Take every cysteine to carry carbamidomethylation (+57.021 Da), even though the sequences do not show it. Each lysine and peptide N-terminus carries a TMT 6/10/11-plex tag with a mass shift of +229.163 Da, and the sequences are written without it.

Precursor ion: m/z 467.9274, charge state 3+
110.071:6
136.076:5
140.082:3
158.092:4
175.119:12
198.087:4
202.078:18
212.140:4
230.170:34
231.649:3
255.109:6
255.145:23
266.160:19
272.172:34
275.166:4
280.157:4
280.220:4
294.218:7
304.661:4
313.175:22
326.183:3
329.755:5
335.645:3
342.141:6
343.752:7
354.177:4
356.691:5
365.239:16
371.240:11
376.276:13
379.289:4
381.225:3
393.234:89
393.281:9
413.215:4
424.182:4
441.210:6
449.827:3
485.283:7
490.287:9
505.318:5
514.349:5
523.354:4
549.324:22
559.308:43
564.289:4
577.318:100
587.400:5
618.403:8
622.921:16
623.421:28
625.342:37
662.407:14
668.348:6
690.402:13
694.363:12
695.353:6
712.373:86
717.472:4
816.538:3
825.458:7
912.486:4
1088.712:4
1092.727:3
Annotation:
136.076,imm Y
158.092,y1-17
175.119,y1
198.087,internal T[-18.0106]N
230.170,intact tag
255.109,internal GT[-18.0106]N
255.145,y2-17
272.172,y2
304.661,y6-17^2
313.175,y6^2
342.141,internal SGT[-18.0106]N
354.177,internal GT[-18.0106]NV
356.691,y7^2
365.239,a1
371.240,y3
393.234,b1
485.283,y4
490.287,b2
549.324,a3
559.308,b3-18
577.318,b3
625.342,y6
662.407,a4
690.402,b4
694.363,y7-18
695.353,y7-17
712.373,y7
825.458,y8
912.486,y9
Rank 1: YPSLSGT[-18.0106]NVPR
Match confidence: 0.85
Modifications: dehydration on T7
Chemical formula: C60[13C]4H101N16[15N]O18
Calculated monoisotopic mass: 1400.7615 Da
Precursor mass error: -0.8 ppm
Matched intensity: 73%
Backbone bonds with an ion: 9 of 10
Residues the ladder does not order: G6-T7

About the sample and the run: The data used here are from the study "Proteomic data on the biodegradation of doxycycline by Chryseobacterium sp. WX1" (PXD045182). Taxon: Chryseobacterium sp. P567. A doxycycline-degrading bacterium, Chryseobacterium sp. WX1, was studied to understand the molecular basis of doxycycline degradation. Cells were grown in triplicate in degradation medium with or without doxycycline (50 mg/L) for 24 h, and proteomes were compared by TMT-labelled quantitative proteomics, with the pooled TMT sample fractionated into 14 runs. The sample: strain: WX1; material: cells; time: 24 h; medium: doxycycline degradation medium. For digestion, trypsin was used. Measured on Orbitrap Exploris 480 (HCD).